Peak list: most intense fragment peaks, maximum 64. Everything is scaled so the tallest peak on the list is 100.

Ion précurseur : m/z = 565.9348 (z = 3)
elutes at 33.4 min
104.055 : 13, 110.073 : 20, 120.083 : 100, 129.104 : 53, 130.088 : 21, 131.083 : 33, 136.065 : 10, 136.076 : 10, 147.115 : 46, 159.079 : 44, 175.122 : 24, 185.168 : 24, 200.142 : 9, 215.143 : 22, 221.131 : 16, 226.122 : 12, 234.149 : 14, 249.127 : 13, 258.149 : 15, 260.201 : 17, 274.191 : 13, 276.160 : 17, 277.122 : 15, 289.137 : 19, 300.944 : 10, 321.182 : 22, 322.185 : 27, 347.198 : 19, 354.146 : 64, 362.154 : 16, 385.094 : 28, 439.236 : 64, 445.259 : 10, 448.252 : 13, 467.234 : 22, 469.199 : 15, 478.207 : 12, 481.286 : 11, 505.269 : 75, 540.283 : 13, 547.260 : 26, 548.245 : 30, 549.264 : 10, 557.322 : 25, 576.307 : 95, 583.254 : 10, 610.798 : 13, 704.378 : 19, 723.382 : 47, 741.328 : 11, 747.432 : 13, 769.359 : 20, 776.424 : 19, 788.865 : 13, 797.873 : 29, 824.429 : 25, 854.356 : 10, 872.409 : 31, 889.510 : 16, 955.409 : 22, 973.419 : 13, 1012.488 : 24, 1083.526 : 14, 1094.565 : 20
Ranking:
1. TGTTDHAGMTFAGTAEK	0.99
PTMs: none; Calculated mass: 1694.7570 Da; Intensity explained: 58%; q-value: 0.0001; Measured neutral mass: 1694.783 Da; Order not fixed by the main ion series: T3-D5
Peak annotations:
120.083	imm(F)
576.307	y6
505.269	y5
354.146	int TDH
129.104	y1-H2O
723.382	y7
147.115	y1
159.079	b2
131.083	a2
797.873	y16^2+
824.429	y8
1012.488	y10
955.409	b10-H2O
130.088	y1-NH3
769.359	y15^2+
110.073	imm(H)
347.198	y3
276.160	y2
221.131	int TF-CO
258.149	y2-H2O
1083.526	y11
104.055	imm(M)
610.798	y12^2+
973.419	b10
249.127	int TF
448.252	y4
788.865	y16-H2O^2+
478.207	b10-H2O^2+
741.328	b8
854.356	b9-H2O

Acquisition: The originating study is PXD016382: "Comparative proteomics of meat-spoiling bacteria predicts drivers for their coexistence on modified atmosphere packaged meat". Experimental condition: material: bacterial cells; medium: meat simulation medium; time: exponential growth phase. Digested with trypsin. MS/MS on Q Exactive HF-X, fragmentation by HCD.